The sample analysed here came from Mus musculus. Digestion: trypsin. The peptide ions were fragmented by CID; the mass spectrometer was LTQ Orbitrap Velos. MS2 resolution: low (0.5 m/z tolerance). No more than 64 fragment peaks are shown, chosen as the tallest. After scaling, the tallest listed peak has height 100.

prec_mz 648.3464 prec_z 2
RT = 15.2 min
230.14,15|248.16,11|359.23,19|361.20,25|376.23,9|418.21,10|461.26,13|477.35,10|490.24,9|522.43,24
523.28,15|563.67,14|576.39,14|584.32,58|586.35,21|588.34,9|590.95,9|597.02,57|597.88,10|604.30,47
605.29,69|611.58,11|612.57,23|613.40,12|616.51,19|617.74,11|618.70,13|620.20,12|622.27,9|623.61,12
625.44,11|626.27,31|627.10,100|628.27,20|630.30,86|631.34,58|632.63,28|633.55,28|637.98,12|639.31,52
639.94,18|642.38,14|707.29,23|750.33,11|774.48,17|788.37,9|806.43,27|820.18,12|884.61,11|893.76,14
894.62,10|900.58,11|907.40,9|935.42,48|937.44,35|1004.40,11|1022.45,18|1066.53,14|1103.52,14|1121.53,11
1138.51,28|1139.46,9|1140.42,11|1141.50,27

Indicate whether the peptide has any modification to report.
Yep: a TMT 6/10/11-plex tag on the N-terminus.

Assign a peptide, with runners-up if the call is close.
(tmt)-EYGQVESVR
Match confidence: firm
Alternative assignments: none

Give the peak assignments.
639.31 [parent-H2O²⁺], 935.42 [b6], 937.44 [y8], 806.43 [b5], 361.20 [y3], 707.29 [b4], 359.23 [b1], 1022.45 [b7], 774.48 [y7], 1103.52 [b8-H2O], 1121.53 [b8], 1004.40 [b7-H2O], 490.24 [y4], 788.37 [b5-H2O], 907.40 [a6]

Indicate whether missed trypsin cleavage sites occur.
No, none.

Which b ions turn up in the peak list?
b1, b4, b5, b6, b7 and b8.

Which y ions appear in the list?
y3, y4, y7 and y8.